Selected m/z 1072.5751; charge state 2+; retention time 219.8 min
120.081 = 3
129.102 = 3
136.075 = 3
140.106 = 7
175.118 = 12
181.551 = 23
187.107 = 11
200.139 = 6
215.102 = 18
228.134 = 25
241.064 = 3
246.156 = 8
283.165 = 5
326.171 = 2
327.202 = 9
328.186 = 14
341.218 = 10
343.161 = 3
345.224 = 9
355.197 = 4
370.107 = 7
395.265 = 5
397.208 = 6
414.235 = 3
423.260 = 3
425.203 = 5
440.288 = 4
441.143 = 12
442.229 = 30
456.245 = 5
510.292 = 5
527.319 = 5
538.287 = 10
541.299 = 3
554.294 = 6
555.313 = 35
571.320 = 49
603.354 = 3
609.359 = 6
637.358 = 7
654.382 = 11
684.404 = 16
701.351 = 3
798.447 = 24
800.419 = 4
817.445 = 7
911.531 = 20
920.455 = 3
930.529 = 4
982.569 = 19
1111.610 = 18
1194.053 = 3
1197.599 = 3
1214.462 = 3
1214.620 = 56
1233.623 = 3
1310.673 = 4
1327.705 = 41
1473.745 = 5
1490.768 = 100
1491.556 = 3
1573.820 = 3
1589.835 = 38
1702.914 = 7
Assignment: DVLNLVYLCEALNLPEVAR [99%]
Modifications: none; Share of listed intensity explained: 85%; Backbone bonds with an ion: 16 of 18; Neutral mass: 2143.136 Da; Stretches of unproven order: D1-V2, P15-E16
Fragment assignments:
immonium Y: 136.075
y1: 175.118
a2: 187.107
internal LN-CO: 200.139
b2: 215.102
internal LN: 228.134
y2: 246.156
internal PEV: 326.171
internal VLN: 327.202
b3: 328.186
internal LNL: 341.218
y3: 345.224
internal PEVA: 397.208
a4: 414.235
b4-NH3: 425.203
internal VLNL: 440.288
b4: 442.229
a5: 527.319
b5-NH3: 538.287
y5-NH3: 554.294
b5: 555.313
y5: 571.320
b6-NH3: 637.358
b6: 654.382
y6: 684.404
y7: 798.447
b7-NH3: 800.419
b7: 817.445
y8: 911.531
b8: 930.529
y9: 982.569
y10: 1111.610
y11-NH3: 1197.599
y11: 1214.620
b11: 1233.623
y12-NH3: 1310.673
y12: 1327.705
y13-NH3: 1473.745
y13: 1490.768
b14: 1573.820
y14: 1589.835
y15: 1702.914

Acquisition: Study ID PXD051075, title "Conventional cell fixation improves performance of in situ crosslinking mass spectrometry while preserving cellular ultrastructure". Species in the dataset: Escherichia coli and Homo sapiens. Sample details: strain: A549; material: cells; treatment: no fixation; dose: 1 mM labeling reagent; time: 30 min labeling; medium: Ham's F-12K with 10% FBS. Protease: trypsin. Recorded with HCD fragmentation (instrument: Orbitrap Eclipse).